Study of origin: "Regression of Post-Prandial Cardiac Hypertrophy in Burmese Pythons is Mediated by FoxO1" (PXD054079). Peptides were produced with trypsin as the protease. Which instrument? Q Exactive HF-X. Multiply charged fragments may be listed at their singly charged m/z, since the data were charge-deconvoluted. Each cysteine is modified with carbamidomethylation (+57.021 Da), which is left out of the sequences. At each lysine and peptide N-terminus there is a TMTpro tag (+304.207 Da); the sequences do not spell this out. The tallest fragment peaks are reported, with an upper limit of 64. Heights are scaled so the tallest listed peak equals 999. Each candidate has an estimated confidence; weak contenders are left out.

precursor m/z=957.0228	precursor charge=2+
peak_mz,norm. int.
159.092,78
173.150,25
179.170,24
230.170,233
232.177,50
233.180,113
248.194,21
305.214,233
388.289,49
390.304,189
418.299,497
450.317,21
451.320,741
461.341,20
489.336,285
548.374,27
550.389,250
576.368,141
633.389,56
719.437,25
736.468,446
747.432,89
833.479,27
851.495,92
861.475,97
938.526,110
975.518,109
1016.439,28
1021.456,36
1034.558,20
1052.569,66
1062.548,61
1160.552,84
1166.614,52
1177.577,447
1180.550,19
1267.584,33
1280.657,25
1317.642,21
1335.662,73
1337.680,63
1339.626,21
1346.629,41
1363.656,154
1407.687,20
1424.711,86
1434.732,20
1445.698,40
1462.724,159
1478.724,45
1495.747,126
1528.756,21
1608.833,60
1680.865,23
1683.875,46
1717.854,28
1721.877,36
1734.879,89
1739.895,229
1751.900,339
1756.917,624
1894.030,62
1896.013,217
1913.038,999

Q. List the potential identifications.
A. LASGNNNSDWVK [secure, 99%]

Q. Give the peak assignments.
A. prec (1913.038); y1 (451.320); b1 (418.299); b9 (1177.577); y3 (736.468); b2 (489.336); y2 (550.389); tag ion (305.214); a1 (390.304); b11 (1462.724); b10 (1363.656); b3 (576.368); y11 (1495.747); y5 (938.526); b7 (975.518); b6 (861.475); y4 (851.495); b5 (747.432); y10 (1424.711); b9-NH3 (1160.552); imm W (159.092); a10 (1335.662); y6 (1052.569); y9 (1337.680); b8 (1062.548); b4 (633.389); y7 (1166.614); y11-NH3 (1478.724); b10-NH3 (1346.629); b11-NH3 (1445.698); a3 (548.374); y4-H2O (833.479); y3-NH3 (719.437); y8 (1280.657); y6-H2O (1034.558); a2 (461.341); y10-NH3 (1407.687); a11 (1434.732)

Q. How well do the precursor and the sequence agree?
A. The calculated m/z equals 957.0223; accordingly, the error equals +0.6 ppm.

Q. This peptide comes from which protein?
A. Ras GTPase-activating-like protein IQGAP1 isoform X1 (IQGAP1, A0A9F2WI77), residues 625 to 636.